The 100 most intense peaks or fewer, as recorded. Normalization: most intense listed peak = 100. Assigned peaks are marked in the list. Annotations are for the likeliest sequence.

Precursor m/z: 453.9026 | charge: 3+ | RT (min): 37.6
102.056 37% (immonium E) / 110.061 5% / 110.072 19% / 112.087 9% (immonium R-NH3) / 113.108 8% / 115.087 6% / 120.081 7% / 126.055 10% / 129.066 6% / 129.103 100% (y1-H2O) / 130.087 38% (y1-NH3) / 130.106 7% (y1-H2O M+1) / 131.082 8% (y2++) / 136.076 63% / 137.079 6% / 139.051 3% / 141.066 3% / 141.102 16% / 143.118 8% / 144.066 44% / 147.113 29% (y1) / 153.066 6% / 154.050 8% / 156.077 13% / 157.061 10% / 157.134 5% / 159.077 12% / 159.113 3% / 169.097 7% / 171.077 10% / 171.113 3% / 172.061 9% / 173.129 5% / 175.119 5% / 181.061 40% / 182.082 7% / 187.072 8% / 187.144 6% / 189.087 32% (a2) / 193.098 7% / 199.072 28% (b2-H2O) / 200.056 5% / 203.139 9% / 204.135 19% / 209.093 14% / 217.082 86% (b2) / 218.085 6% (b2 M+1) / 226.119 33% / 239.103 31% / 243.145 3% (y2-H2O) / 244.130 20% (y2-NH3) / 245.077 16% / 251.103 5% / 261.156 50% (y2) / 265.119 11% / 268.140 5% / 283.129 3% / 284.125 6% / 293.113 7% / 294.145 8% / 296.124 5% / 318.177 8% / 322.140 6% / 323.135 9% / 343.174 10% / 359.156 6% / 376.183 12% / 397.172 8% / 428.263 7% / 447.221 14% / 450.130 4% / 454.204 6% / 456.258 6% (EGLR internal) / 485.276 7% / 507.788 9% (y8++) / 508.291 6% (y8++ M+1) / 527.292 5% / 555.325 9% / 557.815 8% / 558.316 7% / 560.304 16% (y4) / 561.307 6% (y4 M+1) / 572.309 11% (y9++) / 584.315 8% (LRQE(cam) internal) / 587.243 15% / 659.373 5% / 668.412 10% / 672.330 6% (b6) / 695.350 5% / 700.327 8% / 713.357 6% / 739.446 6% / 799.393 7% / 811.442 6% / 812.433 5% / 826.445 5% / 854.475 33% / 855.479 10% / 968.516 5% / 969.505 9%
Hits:
* DTEGLRQE(cam)LNK (70%)
Precursor neutral mass: 1358.686 Da

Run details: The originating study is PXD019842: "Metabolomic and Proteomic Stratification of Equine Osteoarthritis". This one is from Equus caballus. The sample: material: synovial fluid; extract: ProteoMiner depleted. Digestion was done with trypsin. Spectra from Q Exactive.